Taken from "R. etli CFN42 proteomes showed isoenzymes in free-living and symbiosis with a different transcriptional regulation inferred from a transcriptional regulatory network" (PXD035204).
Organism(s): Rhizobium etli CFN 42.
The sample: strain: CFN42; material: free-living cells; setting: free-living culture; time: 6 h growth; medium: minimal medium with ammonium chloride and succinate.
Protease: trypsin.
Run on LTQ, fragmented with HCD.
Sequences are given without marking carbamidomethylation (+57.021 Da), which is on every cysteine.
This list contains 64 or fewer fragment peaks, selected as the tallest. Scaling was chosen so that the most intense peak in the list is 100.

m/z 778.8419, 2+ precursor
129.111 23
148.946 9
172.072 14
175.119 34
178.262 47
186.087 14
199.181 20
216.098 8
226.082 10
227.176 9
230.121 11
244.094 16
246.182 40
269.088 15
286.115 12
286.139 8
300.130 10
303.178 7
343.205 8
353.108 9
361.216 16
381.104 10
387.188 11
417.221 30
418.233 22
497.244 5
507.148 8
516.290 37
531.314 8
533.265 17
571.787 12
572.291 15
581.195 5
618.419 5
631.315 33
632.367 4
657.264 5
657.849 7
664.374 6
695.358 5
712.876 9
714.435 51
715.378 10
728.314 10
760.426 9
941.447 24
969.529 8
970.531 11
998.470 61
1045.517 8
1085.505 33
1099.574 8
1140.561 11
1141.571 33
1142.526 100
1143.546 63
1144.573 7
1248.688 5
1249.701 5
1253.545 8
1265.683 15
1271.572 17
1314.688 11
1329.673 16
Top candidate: GNNEGSGYFDVNQR
ID confidence: secure
Modified residues: none; Chemical formula: C64H93N21O25; Theoretical neutral mass: 1555.6651 Da; Error: +2.6 ppm; Protein: Probable alcohol dehydrogenase protein, glucose-methanol-choline (GMC) family (RHE_PE00280, Q2K0R9); Residues: 176-189; Protein's organism: Rhizobium etli; Neutral mass: 1555.669 Da; Residues whose order the peaks leave open: G1-N2, Y8-F9
Fragment ions: 175.119 = y1, 303.178 = y2, 417.221 = y3, 516.290 = y4, 631.315 = y5, 941.447 = y7, 998.470 = y8, 1085.505 = y9, 1142.526 = y10, 1271.572 = y11, 172.072 = b2, 286.115 = b3, 269.088 = b3-NH3